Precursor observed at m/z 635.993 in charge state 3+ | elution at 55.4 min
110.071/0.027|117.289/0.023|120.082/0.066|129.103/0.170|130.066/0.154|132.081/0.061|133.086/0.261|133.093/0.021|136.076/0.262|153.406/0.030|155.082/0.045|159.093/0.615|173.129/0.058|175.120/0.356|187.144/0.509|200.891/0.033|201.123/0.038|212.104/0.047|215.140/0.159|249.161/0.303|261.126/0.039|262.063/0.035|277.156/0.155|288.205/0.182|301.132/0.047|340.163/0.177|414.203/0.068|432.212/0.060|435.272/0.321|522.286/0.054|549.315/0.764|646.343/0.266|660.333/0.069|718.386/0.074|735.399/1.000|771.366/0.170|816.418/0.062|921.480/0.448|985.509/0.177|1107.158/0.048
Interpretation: TLKDTSPGGQWWNFLR (prob. 0.99)
PTMs: none | Elemental formula: C88H128N24O24 | Source protein: Ephrin type-A receptor 1 (EPHA1, P21709) | Residues: 657-672 | Measured neutral mass: 1904.957 Da
Fragment annotation: 175.12 y1; 288.21 y2; 435.27 y3; 549.32 y4; 735.40 y5; 921.48 y6; 215.14 b2; 646.34 b6; 985.51 b10; 187.14 a2; 155.08 internal PG; 212.10 internal PGG; 301.13 internal WN; 340.16 internal PGGQ; 432.21 internal KDTS; 120.08 Imm-F; 159.09 Imm-W

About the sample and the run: Sample origin: Homo sapiens. Proteins were digested with trypsin. Fragmentation: HCD.